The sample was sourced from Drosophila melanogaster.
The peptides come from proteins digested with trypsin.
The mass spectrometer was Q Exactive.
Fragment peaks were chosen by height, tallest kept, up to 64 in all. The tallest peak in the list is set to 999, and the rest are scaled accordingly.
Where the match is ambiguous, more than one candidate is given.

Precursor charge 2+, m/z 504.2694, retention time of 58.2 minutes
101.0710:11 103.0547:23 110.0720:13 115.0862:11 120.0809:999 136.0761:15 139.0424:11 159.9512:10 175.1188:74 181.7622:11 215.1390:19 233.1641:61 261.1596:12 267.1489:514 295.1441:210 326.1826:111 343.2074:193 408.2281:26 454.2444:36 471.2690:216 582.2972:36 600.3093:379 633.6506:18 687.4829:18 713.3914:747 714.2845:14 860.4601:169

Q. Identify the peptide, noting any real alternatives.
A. FFLEQPAR
Certainty: near certain, 99%

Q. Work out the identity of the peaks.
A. 101.0710 immonium Q | 120.0809 immonium F | 175.1188 y(1) | 233.1641 internal FL-CO | 261.1596 internal FL | 267.1489 a(2) | 295.1441 b(2) | 326.1826 y(3)-NH3 | 343.2074 y(3) | 408.2281 b(3) | 454.2444 y(4)-NH3 | 471.2690 y(4) | 582.2972 y(5)-H2O | 600.3093 y(5) | 713.3914 y(6) | 860.4601 y(7)

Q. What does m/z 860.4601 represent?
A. That's y(7) at m/z 860.4601, in other words the last 7 residues (FLEQPAR), charge 1+.